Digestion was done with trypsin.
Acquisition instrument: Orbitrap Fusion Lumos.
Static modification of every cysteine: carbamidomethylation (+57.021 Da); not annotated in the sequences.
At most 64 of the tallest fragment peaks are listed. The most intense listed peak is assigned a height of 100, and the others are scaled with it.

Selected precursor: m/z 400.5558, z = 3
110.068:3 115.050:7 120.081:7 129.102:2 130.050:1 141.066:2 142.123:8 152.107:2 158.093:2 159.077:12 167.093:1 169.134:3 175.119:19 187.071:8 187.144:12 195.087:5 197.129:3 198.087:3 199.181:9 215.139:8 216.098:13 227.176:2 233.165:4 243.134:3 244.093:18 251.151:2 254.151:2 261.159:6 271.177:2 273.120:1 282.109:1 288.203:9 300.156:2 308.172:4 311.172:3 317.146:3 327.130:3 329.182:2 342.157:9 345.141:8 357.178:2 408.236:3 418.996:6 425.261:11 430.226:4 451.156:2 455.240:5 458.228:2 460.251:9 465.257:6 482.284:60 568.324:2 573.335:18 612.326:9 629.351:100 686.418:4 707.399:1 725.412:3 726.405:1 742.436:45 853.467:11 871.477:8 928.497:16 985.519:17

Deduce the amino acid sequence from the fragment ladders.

The 3+ precursor ion, m/z 400.5558, has neutral mass 1198.646 Da.

y series read C-terminus first; origin at water plus a proton (19.018):
y1 175.119: +156.101 = R
y2 288.203: +113.084 = L/I
y3 425.261: +137.058 = H
y4 482.284: +57.023 = G
y5 629.351: +147.067 = F
y6 742.436: +113.085 = L/I
y7 871.477: +129.041 = E
y8 928.497: +57.020 = G
y9 985.519: +57.022 = G
Taking the last y ion from MH+ leaves 214.13 = a mass that would fit L/I + T

b series, reading in from the N-terminus, initial value a proton (1.007):
b2 215.139: +214.132 = a mass that would fit L/I + T
b(n) 329.182: +114.043 = a gap consistent with N, or G + G
b(n) 458.228: +129.046 = E

What the steps support is (214.132 Da)GGELFGHLR; they leave the rest open. Leu and Ile weigh the same, so both are written L.

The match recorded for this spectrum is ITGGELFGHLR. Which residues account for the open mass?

IT weighs 214.132, for the gap of 214.132.
The peptide's calculated mass is 1198.646 Da.

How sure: high, 99%
Marked peaks: 115.050 int GG | 120.081 Imm-F | 141.066 int TG-18 | 158.093 y1-17 | 159.077 int TG | 167.093 int GH-28 | 175.119 y1 | 187.071 int GE | 187.144 a2 | 195.087 int GH | 197.129 b2-18 | 198.087 int TGG-18 | 215.139 b2 | 216.098 int TGG | 233.165 int LF-28 | 243.134 int EL | 244.093 int GGE | 251.151 int HL | 254.151 b3-18 | 261.159 int LF | 271.177 y2-17 | 288.203 y2 | 300.156 int GEL | 308.172 int GHL | 311.172 b4-18 | 329.182 b4 | 342.157 int FGH | 345.141 int TGGE | 357.178 int GGEL | 408.236 y3-17 | 425.261 y3 | 455.240 int LFGH | 458.228 b5 | 465.257 y4-17 | 482.284 y4 | 612.326 y5-17 | 629.351 y5 | 725.412 y6-17 | 742.436 y6 | 853.467 y7-18 | 871.477 y7 | 928.497 y8 | 985.519 y9